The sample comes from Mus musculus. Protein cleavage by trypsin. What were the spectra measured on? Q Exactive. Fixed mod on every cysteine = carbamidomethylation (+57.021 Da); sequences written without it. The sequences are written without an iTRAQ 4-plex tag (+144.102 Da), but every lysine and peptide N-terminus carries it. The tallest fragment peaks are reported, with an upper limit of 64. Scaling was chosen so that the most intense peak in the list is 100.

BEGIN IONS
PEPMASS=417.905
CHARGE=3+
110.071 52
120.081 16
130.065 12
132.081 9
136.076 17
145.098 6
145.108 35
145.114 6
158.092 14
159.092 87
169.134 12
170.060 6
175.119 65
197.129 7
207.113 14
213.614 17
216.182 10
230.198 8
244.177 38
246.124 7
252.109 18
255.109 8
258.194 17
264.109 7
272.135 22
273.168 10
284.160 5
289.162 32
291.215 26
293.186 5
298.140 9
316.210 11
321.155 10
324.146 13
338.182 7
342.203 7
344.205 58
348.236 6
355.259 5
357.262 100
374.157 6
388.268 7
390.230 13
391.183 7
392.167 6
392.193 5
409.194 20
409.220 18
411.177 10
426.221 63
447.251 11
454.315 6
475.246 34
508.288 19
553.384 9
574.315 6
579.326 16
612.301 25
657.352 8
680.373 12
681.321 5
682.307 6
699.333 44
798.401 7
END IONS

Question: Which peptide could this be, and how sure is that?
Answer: VLPVSWHNR [99%]

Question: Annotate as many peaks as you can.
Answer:
m/z 175.119: y1
m/z 289.162: y2
m/z 426.221: y3
m/z 213.614: y3++
m/z 612.301: y4
m/z 699.333: y5
m/z 798.401: y6
m/z 244.177: b1
m/z 357.262: b2
m/z 454.315: b3
m/z 553.384: b4
m/z 158.092: y1-NH3
m/z 272.135: y2-NH3
m/z 409.194: y3-NH3
m/z 298.140: y4-NH3++
m/z 681.321: y5-H2O
m/z 682.307: y5-NH3
m/z 216.182: a1
m/z 169.134: internal-PV-CO
m/z 197.129: internal-PV
m/z 252.109: internal-HN
m/z 284.160: internal-PVS
m/z 324.146: internal-WH
m/z 411.177: internal-SWH
m/z 110.071: imm. H
m/z 159.092: imm. W
m/z 145.108: intact tag

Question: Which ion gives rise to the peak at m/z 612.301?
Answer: For m/z 612.301, the assignment is y4: the last 4 residues (WHNR), charge 1+.

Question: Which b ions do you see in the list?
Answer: b1, b2, b3 and b4.